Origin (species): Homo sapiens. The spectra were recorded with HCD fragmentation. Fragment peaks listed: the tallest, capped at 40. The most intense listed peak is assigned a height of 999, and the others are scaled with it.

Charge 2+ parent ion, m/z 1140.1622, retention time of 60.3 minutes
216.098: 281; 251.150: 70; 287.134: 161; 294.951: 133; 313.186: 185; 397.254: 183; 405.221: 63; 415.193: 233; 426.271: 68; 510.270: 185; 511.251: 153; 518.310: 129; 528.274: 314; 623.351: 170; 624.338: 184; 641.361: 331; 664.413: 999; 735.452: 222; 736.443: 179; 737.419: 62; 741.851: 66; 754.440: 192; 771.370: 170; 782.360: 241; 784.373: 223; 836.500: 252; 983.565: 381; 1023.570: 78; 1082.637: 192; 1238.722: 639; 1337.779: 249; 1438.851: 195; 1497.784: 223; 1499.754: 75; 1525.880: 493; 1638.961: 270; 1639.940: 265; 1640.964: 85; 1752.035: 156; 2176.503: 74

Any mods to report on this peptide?
No, nothing to report.

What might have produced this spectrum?
SQAQLLLSTVVGVFTAPGLHLK [firm]

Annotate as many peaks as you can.
ion	m/z
y3	397.254
y6	664.413
y7	735.452
y8	836.500
y9	983.565
y10	1082.637
y12	1238.722
y13	1337.779
y14	1438.851
y15	1525.880
y16	1638.961
y17	1752.035
b2	216.098
b3	287.134
b4	415.193
b5	528.274
b6	641.361
b7	754.440
b5-H2O	510.270
b5-NH3	511.251
b6-H2O	623.351
b6-NH3	624.338
b7-H2O	736.443
b7-NH3	737.419
b10-H2O	1023.570
int LH	251.150
int AQL	313.186
int PGLH	405.221
int AQLL	426.271
int PGLHL	518.310

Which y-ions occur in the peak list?
y3, y6, y7, y8, y9, y10, y12, y13, y14, y15, y16 and y17.

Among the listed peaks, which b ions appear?
b2, b3, b4, b5, b6 and b7.

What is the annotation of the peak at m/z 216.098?
m/z 216.098: b2, the first 2 residues (SQ), charge 1+.